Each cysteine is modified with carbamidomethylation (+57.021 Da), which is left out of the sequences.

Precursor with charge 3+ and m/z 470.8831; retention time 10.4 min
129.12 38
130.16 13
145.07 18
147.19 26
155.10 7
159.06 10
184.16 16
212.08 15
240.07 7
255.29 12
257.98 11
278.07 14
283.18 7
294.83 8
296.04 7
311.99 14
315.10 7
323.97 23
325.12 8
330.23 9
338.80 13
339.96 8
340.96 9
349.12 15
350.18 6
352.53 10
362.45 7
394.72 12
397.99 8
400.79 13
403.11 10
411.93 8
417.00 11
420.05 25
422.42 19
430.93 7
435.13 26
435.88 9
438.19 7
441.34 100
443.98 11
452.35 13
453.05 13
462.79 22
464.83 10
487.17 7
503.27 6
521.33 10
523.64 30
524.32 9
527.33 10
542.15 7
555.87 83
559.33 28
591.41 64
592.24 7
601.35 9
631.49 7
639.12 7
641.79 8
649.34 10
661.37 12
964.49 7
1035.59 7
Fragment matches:
147.19  y1 +K
278.07  y2 +M
349.12  y3 +A
521.33  y5 +GD
649.34  y6 +K
462.79  y8(2+) +M[+15.9949]Q
527.33  y9(2+) +E
555.87  y10(2+) +G
591.41  y11(2+) +A
394.72  y11(3+)
641.79  y12(2+) +T
487.17  b6
503.27  y5-H2O
441.34  y13-H2O(3+)
212.08  b3-H2O
283.18  b4-H2O
129.12  b2 or y1-H2O
Likeliest peptide: AGTAGEM[+15.9949]QKGDAMK, probability 0.99
Modified residues: oxidation on M7
Molecular formula: C55H95N17O22S2
Calculated monoisotopic mass: 1409.6279 Da
Precursor mass error: -0.3 ppm
Intensity explained: 45%
Backbone bonds with an ion: 10 of 13
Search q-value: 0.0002
Organism: Methylorubrum extorquens
Observed mass: 1409.627 Da

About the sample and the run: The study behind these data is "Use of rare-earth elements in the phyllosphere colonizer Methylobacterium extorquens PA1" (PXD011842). The sample was prepared from Methylorubrum extorquens PA1. The sample: strain: PA1; material: bacterial cells; setting: in planta (Arabidopsis thaliana phyllosphere). Protease used: trypsin. Precursors were fragmented using HCD; instrument: Orbitrap Fusion. Fragment masses are of low resolution, good to about 0.5 m/z.